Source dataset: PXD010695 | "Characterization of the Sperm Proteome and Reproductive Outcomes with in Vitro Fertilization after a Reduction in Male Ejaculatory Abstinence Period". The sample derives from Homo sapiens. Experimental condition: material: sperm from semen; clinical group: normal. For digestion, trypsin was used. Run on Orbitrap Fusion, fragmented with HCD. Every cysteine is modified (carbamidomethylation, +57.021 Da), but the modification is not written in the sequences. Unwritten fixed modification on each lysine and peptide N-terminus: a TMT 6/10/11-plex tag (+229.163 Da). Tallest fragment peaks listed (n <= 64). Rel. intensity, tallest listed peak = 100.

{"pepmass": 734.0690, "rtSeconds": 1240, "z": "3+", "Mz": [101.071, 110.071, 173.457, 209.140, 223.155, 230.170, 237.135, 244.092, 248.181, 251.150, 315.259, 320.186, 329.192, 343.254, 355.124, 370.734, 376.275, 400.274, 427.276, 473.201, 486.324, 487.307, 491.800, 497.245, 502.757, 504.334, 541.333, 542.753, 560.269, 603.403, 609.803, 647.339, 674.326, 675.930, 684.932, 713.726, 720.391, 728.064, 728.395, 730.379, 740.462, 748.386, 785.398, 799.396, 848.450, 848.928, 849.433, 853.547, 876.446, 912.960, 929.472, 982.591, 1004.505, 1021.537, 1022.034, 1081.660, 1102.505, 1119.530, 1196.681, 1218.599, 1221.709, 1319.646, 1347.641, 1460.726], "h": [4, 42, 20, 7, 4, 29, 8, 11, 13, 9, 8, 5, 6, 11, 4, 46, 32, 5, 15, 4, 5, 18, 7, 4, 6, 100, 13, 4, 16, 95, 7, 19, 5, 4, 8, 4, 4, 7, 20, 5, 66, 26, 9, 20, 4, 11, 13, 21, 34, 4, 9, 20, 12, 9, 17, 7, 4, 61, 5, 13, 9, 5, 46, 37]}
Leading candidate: IGSCTQQDVELHVQK
Confidence: 99%
Mods: only the fixed ones
Elemental formula: C88[13C]8H160N24[15N]2O30S
Monoisotopic mass: 2199.1723 Da
Matched intensity: 86%
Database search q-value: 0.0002
From protein: Aspartate--tRNA ligase, cytoplasmic (DARS1, P14868)
Location: 127-141
Taxon: Homo sapiens
Measured neutral mass: 2199.185 Da
Order taken from the database: none
Peak assignments: 101.071 -> imm Q, 110.071 -> imm H, 209.140 -> int(HV-CO), 223.155 -> int(LH-CO), 230.170 -> whole tag, 237.135 -> int(HV), 244.092 -> int(QD), 251.150 -> int(LH), 315.259 -> a1, 343.254 -> b1, 370.734 -> y4 2+, 376.275 -> y1, 400.274 -> b2, 427.276 -> y5 2+, 473.201 -> int(TQQD), 486.324 -> y2-H2O, 487.307 -> b3, 491.800 -> y6 2+, 504.334 -> y2, 541.333 -> y7 2+, 603.403 -> y3, 647.339 -> b4, 720.391 -> a5, 728.064 -> precursor-H2O 3+, 728.395 -> precursor-NH3 3+, 730.379 -> b5-H2O, 740.462 -> y4, 748.386 -> b5, 799.396 -> b12 2+, 848.450 -> a6, 848.928 -> b13 2+, 849.433 -> b13 2+ isotope, 853.547 -> y5, 876.446 -> b6, 912.960 -> b14 2+, 929.472 -> y14 2+, 982.591 -> y6, 1004.505 -> b7, 1081.660 -> y7, 1102.505 -> b8-NH3, 1119.530 -> b8, 1196.681 -> y8, 1218.599 -> b9, 1319.646 -> a10, 1347.641 -> b10, 1460.726 -> b11